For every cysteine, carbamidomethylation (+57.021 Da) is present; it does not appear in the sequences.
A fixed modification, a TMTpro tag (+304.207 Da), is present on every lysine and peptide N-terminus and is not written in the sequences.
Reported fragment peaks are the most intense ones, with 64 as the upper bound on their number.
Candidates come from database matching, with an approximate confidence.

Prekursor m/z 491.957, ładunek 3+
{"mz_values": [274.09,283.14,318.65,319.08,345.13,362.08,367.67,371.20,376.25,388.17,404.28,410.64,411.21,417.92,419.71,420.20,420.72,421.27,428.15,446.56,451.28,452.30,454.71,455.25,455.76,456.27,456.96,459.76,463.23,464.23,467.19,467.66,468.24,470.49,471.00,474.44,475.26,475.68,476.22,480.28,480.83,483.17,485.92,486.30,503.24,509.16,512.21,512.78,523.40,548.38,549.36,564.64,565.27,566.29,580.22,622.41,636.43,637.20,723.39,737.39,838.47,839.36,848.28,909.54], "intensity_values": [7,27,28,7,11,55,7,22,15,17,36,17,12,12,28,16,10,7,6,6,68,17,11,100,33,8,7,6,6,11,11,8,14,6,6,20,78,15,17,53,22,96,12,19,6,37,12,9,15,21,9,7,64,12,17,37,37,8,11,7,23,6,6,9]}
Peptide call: FALSDANK
Certainty: near certain
PTMs: only the fixed ones | Formula: C54[13C]14H110N12[15N]4O19 | Calculated monoisotopic mass: 1472.8484 Da | Intensity explained: 37% | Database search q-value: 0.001 | Protein match: Uncharacterized protein (KY5_6409c, A0A291QIS1) | Protein positions: 153-160 | Organism: Streptomyces formicae | Measured neutral mass: 1472.849 Da | Specificity: one end was not made by the enzyme
Peak labels: {"451.28": "y(1)", "565.27": "y(2)", "376.25": "y(4)(2+)", "523.40": "b(2)", "723.39": "b(4)", "362.08": "b(4)(2+)", "909.54": "b(6)", "455.25": "b(6)(2+)", "548.38": "y(2)-NH3", "419.71": "y(5)(2+) or b(5)(2+)", "512.21": "b(7)(2+) or y(7)(2+)", "636.43": "y(3) or b(3)", "838.47": "y(5) or b(5)", "486.30": "precursor-H2O(3+)", "549.36": "y(2)-NH3 isotope", "566.29": "y(2) isotope"}

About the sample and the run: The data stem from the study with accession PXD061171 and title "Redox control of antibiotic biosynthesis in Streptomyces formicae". The sample was sourced from Streptomyces formicae. Conditions of this sample: material: whole-cell biomass; medium: SFM agar; time: 5 days growth. The digesting enzyme was trypsin. Spectra from Orbitrap Eclipse, fragmentation method CID. MS2 resolution: low (0.5 m/z tolerance).